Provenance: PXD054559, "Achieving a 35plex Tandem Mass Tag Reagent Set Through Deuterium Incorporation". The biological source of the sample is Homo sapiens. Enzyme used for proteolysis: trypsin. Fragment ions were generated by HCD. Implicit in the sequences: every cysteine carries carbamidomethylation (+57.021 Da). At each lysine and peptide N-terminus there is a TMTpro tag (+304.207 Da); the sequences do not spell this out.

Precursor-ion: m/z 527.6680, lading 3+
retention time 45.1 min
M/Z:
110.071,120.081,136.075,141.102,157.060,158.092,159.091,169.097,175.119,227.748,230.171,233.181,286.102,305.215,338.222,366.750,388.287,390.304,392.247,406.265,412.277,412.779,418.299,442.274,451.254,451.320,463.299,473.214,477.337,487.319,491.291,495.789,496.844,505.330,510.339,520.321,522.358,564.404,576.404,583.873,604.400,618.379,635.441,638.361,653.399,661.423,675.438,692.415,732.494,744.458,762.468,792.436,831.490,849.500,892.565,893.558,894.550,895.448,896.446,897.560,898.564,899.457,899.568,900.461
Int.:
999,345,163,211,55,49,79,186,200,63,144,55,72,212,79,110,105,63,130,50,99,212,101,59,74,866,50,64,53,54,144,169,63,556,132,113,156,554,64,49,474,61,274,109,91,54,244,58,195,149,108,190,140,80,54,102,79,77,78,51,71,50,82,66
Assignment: SLVASSPALK, 0.99
Modified residues: only the fixed ones; Precursor mass error: +1.7 ppm; Intensity explained: 47%; Protein's organism: Homo sapiens; Measured neutral mass: 1579.982 Da
Ions assigned: 141.102 internal PA-CO, 169.097 internal PA, 305.215 whole tag, 366.750 y4 2+, 392.247 b1, 451.320 y1, 477.337 a2, 487.319 b2-H2O, 505.330 b2, 564.404 y2, 576.404 a3, 604.400 b3, 635.441 y3, 675.438 b4, 732.494 y4, 744.458 b5-H2O, 762.468 b5, 831.490 b6-H2O, 849.500 b6